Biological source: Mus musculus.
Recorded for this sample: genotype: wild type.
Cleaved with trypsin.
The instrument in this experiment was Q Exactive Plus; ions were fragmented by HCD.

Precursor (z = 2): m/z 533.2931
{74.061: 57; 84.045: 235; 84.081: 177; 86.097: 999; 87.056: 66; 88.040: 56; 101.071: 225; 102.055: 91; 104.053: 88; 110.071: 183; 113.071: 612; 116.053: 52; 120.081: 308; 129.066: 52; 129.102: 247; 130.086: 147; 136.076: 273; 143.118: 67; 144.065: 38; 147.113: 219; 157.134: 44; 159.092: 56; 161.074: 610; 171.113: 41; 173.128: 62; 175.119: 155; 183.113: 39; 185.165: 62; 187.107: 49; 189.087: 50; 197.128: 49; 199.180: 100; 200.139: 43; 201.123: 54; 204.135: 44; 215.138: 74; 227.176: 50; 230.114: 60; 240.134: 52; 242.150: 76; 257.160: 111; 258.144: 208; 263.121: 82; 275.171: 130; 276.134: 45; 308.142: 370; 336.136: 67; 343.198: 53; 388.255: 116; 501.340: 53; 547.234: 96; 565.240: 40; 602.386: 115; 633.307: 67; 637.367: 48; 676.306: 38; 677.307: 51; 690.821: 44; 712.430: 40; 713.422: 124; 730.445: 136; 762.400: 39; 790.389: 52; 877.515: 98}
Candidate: (cam)-MFQTLIQK
Certainty: 0.85
Mods: carbamidomethylation on the N-terminus | Explained intensity: 67% | Cleavages seen: 7 of 7 | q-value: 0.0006 | From protein: ATP synthase F(0) complex subunit j, mitochondrial (Atp5mj, P56379) | Position in protein: 1-8 | Organism: Mus musculus | Order taken from the database: none
Peak assignments: immonium T at 74.061, immonium Q-NH3 at 84.045, immonium K-NH3 at 84.081, immonium L/I at 86.097, immonium Q at 101.071, immonium M at 104.053, immonium F at 120.081, y1-H2O at 129.102, y1-NH3 at 130.086, y1 at 147.113, a1 at 161.074, int. TL-H2O at 197.128, int. LI-CO at 199.180, int. TL at 215.138, int. LI at 227.176, int. QT at 230.114, int. IQ at 242.150, y2-H2O at 257.160, y2-NH3 at 258.144, y2 at 275.171, int. FQ at 276.134, a2 at 308.142, b2 at 336.136, int. QTL at 343.198, y3 at 388.255, y4 at 501.340, b4-H2O at 547.234, b4 at 565.240, y5 at 602.386, y6-H2O at 712.430, y6-NH3 at 713.422, y6 at 730.445, y7 at 877.515